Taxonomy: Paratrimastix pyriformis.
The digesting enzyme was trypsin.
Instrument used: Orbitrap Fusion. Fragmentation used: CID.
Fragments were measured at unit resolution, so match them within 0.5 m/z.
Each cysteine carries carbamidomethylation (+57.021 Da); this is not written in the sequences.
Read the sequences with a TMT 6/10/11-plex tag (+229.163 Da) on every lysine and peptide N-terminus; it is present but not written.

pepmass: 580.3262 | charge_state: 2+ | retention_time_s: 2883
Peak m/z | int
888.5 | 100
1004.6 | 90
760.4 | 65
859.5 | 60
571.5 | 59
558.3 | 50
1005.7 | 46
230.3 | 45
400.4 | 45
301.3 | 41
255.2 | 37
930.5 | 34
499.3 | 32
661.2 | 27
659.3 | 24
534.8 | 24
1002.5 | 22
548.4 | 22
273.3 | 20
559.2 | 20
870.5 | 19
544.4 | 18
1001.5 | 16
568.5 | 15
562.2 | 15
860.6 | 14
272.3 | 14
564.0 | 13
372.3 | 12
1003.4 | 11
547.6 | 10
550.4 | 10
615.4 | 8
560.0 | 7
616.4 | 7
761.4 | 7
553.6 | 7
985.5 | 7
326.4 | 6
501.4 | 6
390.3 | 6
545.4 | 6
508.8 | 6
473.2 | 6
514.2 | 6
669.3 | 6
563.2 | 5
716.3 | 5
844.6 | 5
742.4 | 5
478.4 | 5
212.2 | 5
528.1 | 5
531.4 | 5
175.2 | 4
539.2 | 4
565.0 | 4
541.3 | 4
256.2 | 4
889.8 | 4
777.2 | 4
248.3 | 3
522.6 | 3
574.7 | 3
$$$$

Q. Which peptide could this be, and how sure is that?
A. AVVCTQPR
Reliability: 99%

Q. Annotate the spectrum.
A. 175.2: y1, 272.3: y2, 273.3: a1, 301.3: b1, 372.3: a2, 400.4: b2 or y3, 499.3: b3, 501.4: y4, 571.5: p-H2O²⁺, 659.3: b4, 661.2: y5, 760.4: y6, 761.4: y6 isotope, 859.5: y7, 860.6: y7 isotope, 870.5: b6-H2O, 888.5: b6, 985.5: b7